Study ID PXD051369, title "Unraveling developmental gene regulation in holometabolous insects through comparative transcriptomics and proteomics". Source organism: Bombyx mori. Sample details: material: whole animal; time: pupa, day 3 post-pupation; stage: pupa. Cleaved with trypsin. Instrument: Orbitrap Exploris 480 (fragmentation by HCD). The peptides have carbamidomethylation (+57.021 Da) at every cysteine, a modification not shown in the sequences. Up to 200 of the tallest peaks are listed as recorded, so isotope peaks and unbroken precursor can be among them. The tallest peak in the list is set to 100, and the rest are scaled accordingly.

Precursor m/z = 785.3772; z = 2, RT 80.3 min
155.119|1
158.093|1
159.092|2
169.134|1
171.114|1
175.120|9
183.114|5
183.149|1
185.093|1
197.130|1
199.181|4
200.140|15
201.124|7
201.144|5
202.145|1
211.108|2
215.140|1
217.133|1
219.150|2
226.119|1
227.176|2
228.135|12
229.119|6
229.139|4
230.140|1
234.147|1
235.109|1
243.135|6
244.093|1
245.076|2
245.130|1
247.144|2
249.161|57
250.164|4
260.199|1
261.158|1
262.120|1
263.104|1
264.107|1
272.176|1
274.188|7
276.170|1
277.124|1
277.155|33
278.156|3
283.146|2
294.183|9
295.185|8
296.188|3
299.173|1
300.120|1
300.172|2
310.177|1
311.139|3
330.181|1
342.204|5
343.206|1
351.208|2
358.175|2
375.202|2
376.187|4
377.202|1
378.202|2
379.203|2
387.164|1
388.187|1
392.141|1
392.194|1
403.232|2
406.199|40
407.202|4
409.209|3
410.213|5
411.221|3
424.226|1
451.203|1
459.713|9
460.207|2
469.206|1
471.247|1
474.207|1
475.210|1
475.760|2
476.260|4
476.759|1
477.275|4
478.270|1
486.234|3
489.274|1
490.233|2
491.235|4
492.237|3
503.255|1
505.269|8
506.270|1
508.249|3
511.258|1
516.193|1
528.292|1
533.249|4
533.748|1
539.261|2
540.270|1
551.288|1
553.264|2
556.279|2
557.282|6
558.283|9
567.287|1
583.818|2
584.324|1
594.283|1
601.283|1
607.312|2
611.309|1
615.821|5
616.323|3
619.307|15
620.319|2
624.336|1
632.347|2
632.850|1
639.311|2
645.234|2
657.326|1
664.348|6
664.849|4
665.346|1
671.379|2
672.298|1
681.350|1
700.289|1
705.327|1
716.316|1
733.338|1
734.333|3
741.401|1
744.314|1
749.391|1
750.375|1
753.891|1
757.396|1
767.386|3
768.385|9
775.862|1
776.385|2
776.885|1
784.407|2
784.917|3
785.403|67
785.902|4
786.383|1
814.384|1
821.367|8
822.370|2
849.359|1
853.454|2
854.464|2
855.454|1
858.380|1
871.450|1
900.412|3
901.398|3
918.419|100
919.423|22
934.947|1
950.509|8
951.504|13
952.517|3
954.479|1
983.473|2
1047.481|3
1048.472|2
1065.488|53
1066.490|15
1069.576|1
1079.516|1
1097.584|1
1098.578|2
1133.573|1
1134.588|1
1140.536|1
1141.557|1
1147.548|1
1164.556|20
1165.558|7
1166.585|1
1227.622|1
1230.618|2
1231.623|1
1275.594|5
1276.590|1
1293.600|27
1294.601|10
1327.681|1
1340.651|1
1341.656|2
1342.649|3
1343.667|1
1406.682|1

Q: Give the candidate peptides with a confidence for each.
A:
1) YIEVFPSDSEEVR (confidence 99%)

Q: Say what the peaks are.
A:
y1 +R: 175.120
y2 +V: 274.188
y3 +E: 403.232
y5 +SE: 619.307
y6 +D: 734.333
y7 +S: 821.367
y8 +P: 918.419
y8 2+: 459.713
y9 +F: 1065.488
y9 2+: 533.249
y10 +V: 1164.556
y11 +E: 1293.600
y12 +I: 1406.682
b2 +YI: 277.155
b3 +E: 406.199
b4 +V: 505.269
b6 +FP: 749.391
y1-NH3: 158.093
y8-H2O: 900.412
y8-NH3: 901.398
y8-NH3 2+: 451.203
y9-H2O: 1047.481
y11-H2O: 1275.594
b3-H2O: 388.187
a2: 249.161
a3: 378.202
a4: 477.275
PS internal: 185.093
EV-CO internal: 201.124
EV-H2O internal: 211.108
IE-CO internal: 215.140
FP-CO internal: 217.133
VF-CO internal: 219.150
EV internal: 229.119
IE internal: 243.135
FP internal: 245.130
VF internal: 247.144
PSD internal: 300.120
IEV internal: 342.204
EVF-H2O internal: 358.175
EVF internal: 376.187
IEVF internal: 489.274
PSDSE internal: 516.193
PSDSEE internal: 645.234
a2 isotope: 250.164
b2 isotope: 278.156
IEV internal isotope: 343.206
b3 isotope: 407.202
b4 isotope: 506.270
y9 2+ isotope: 533.748
y7 isotope: 822.370
y8 isotope: 919.423
y9 isotope: 1066.490
y10 isotope: 1165.558
y11-H2O isotope: 1276.590
y11 isotope: 1294.601